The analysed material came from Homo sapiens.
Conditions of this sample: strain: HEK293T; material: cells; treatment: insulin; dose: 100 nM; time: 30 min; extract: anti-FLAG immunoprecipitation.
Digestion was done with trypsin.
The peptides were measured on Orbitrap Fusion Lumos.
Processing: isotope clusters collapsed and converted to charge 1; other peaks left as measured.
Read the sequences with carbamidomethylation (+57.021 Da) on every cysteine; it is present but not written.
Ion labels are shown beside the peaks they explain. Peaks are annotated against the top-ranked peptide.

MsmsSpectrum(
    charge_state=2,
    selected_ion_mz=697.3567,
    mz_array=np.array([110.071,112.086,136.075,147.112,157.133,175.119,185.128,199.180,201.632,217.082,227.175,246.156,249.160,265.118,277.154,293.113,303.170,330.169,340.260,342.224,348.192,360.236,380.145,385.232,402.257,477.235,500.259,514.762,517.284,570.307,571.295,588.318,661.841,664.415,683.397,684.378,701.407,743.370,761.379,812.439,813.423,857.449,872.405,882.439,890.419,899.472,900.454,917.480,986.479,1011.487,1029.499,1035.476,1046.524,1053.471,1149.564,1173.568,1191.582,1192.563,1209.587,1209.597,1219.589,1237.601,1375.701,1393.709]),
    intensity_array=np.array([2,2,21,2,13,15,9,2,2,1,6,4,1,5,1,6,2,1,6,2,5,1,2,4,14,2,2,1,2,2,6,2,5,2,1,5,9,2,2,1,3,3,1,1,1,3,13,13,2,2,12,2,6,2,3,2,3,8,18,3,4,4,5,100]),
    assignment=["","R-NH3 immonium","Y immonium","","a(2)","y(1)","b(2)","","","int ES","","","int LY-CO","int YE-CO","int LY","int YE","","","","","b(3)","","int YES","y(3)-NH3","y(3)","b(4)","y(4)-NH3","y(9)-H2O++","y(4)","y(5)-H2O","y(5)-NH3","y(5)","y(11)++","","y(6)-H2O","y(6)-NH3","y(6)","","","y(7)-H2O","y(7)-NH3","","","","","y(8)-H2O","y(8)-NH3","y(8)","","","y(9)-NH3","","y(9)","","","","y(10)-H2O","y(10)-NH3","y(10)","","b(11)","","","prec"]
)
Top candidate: ALYESELADARR
Match confidence: very strong, 99%
Chemical formula: C59H96N18O21
Precursor mass error: -0.6 ppm
Share of listed intensity explained: 83%
Cleavages seen: 9 of 11
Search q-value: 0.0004
Protein match: Lamin-B2 (LMNB2, Q03252)
Taxon: Homo sapiens
Observed mass: 1392.699 Da
Order taken from the database: S5-E6, A10-R11